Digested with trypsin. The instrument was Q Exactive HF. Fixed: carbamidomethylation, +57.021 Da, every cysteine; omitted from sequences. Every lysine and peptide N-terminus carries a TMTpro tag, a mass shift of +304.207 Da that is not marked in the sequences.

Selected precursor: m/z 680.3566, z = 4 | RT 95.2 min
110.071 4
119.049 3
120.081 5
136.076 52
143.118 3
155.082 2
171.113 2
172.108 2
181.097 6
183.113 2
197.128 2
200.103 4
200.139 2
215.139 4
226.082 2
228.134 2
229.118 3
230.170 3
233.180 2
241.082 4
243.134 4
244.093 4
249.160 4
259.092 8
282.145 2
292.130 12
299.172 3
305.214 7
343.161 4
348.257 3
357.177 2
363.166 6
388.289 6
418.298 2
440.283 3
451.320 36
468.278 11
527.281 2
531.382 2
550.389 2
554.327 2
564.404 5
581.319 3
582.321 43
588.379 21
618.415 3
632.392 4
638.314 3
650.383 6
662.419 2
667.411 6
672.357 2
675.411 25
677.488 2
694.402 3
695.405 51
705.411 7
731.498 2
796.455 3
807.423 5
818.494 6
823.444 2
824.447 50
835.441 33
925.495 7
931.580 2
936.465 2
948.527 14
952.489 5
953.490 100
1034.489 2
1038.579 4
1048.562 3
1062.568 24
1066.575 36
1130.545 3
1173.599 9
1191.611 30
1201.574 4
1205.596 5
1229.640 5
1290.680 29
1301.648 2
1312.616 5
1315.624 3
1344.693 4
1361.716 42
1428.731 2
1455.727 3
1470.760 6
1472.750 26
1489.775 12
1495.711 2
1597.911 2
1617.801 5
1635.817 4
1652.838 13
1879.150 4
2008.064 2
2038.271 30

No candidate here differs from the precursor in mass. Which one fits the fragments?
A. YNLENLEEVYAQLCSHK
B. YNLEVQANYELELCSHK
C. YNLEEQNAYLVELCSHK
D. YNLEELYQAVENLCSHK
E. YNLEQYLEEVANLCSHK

The peptide is YNLEELYQAVENLCSHK (D). Matched ions (b and y): 9 for A, 9 for B, 10 for C, 19 for D and 12 for E.

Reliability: 0.99
Fragment matches: 953.490 [b5]; 136.076 [immonium Y]; 695.405 [b3]; 824.447 [b4]; 582.321 [b2]; 1361.716 [y9]; 451.320 [y1]; 1066.575 [b6]; 835.441 [y4]; 1191.611 [y7]; 1290.680 [y8]; 1472.750 [y10-NH3]; 675.411 [y3]; 1062.568 [y6]; 588.379 [y2]; 948.527 [y5]; 1652.838 [y11]; 1489.775 [y10]; 292.130 [internal YQ]; 468.278 [b1]; 1173.599 [y7-H2O]; 259.092 [internal EE]; 305.214 [cleaved tag]; 925.495 [a5]; 667.411 [a3]; 363.166 [internal YQA]; 1229.640 [b7]; 807.423 [b4-NH3]; 343.161 [internal VEN]; 200.103 [internal QA]; 241.082 [internal EE-H2O]; 110.071 [immonium H]; 215.139 [internal LE-CO]; 244.093 [internal EN]; 1038.579 [a6]; 1635.817 [y11-NH3]; 243.134 [internal LE]; 1344.693 [y9-NH3]; 796.455 [a4]; 143.118 [internal AV-CO]; 1048.562 [b6-H2O]; 299.172 [internal QAV]; 229.118 [internal VE]; 440.283 [a1]; 171.113 [internal AV]; 1428.731 [b9]; 936.465 [b5-NH3]; 172.108 [internal QA-CO]; 200.139 [internal NL-CO]; 228.134 [internal NL]; 672.357 [y9-H2O(2+)]; 357.177 [internal NLE]; 554.327 [a2]; 226.082 [internal EN-H2O]